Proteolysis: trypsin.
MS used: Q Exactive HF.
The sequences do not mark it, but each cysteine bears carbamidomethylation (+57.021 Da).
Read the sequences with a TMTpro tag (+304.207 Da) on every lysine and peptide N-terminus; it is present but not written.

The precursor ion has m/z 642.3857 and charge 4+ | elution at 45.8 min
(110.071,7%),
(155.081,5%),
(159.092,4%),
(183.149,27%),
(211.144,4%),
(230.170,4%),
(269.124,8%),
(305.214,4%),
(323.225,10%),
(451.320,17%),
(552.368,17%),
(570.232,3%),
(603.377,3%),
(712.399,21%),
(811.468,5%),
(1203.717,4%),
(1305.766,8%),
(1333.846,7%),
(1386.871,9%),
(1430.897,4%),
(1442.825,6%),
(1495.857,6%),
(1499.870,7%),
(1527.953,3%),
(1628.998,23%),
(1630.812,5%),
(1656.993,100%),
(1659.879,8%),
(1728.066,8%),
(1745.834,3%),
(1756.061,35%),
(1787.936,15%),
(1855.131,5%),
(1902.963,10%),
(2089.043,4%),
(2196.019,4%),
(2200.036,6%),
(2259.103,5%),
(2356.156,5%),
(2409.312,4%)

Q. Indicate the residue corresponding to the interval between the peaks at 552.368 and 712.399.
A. The two peaks differ by 160.031; this matches cysteine (C) with carbamidomethylation, residue mass 160.031.

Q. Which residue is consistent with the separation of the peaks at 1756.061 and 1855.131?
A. With a residue mass of 99.068, valine (V) matches the gap of 99.070.

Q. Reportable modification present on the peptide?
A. No modifications to list.

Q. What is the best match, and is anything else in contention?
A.
  KRPLETPPEVVCTK (0.99)

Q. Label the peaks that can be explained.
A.
451.320,y1 +K
552.368,y2 +T
712.399,y3 +C
811.468,y4 +V
1333.846,b6
1430.897,b7 +P
1527.953,b8 +P
1656.993,b9 +E
1756.061,b10 +V
1855.131,b11 +V
1628.998,a9
1728.066,a10
183.149,PL-28 internal
211.144,PL internal
305.214,whole tag

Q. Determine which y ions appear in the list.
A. y1, y2, y3 and y4.

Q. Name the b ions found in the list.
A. b6, b7, b8, b9, b10 and b11.

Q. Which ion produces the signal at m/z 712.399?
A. The m/z 712.399 peak is y3, meaning the last 3 residues (CTK), charge 1+.